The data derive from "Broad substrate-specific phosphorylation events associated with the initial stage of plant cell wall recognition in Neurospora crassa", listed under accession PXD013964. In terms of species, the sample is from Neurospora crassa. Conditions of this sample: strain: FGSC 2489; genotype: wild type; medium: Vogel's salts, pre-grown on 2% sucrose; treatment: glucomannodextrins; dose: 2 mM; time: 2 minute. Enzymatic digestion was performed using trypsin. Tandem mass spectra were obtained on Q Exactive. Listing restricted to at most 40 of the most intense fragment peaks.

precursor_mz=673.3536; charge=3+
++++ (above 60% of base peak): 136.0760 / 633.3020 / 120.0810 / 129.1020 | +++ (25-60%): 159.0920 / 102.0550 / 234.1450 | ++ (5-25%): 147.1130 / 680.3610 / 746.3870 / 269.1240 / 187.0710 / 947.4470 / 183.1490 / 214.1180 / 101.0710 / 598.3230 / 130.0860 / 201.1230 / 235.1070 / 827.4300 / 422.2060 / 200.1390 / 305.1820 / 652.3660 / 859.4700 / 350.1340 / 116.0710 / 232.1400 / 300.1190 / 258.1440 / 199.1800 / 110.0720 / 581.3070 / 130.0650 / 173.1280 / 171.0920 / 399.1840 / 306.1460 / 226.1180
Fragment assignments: a1+ 101.0710; E immonium 102.0550; y1-H2O+ 129.1020; y1-NH3+ 130.0860; Y immonium 136.0760; y1+ 147.1130; y2+ 234.1450; internal PNG 269.1240; internal YAD 350.1340; y4+ 422.2060; b6+ 598.3230; y6+ 633.3020; y7+ 746.3870; y8+ 859.4700; b9+ 947.4470
Sequences that fit:
1. QAGEVLYADVLLLPNGMSK, 0.90
Modifications: none
Error: -8.1 ppm
Intensity explained: 51%
Cleavages seen: 8 of 18
Protein: RNP domain-containing protein (NCU02404, V5ILJ4)
Residues the ladder does not order: Q1-L6, Y7-D9, V10-L11, P14-N15, G16-M17